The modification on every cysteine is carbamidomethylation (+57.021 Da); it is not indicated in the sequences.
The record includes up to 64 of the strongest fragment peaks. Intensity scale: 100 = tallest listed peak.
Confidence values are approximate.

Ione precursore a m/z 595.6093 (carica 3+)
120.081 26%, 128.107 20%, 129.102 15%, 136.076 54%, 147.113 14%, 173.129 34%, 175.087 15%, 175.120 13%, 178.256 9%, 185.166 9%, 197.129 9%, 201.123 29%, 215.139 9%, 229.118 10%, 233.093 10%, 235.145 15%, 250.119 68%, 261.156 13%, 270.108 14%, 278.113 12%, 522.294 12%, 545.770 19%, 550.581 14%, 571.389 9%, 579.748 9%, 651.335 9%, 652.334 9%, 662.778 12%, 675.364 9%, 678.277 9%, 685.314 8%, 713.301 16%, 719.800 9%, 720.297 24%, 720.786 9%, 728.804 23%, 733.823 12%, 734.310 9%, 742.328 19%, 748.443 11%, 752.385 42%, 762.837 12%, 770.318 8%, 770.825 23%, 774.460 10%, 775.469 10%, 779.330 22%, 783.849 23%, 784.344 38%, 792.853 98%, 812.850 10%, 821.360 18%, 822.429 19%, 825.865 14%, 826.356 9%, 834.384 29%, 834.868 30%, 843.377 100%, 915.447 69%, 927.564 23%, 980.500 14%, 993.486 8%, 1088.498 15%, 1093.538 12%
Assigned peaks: none made
Sequences that fit: no peptide assigned
Neutral mass: 1783.806 Da

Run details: The sample material stems from Moorella thermoacetica ATCC 39073. The protease here was trypsin. Run on Orbitrap Fusion Lumos, fragmented with HCD.